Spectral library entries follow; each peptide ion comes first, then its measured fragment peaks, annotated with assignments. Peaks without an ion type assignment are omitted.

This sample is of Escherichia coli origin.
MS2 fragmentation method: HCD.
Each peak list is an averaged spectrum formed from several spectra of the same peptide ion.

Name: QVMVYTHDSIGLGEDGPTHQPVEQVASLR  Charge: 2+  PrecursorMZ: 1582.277
228.13	2	b2
359.17	4	b3
375.23	4	y3
446.27	6	y4
545.34	4	y5
673.40	9	y6
802.44	5	y7
859.41	3	b7
957.41	10	b8-NH3
974.44	14	b8
998.56	34	y9
1044.44	3	b9-NH3
1061.47	4	b9
1095.56	2	y21^2
1109.60	3	y10-NH3
1126.62	11	y10
1156.54	5	b10-H2O
1157.53	5	b10-NH3
1214.56	3	b11-NH3
1221.61	5	y23^2
1263.66	6	y11
1272.12	5	y24^2
1327.64	4	b12-NH3
1353.66	5	y25^2
1501.78	3	y14-NH3
1518.80	60	y14
1573.27	26	parent-H2O^2
1573.76	100	parent-NH3^2
1627.74	4	b15-H2O
1628.73	15	b15-NH3
1633.82	5	y15
1819.89	8	y17
1820.88	5	y17 isotope
1990.01	10	y19
2148.97	3	b20-NH3
2166.00	3	b20
2190.13	10	y21
Est. probability: 99%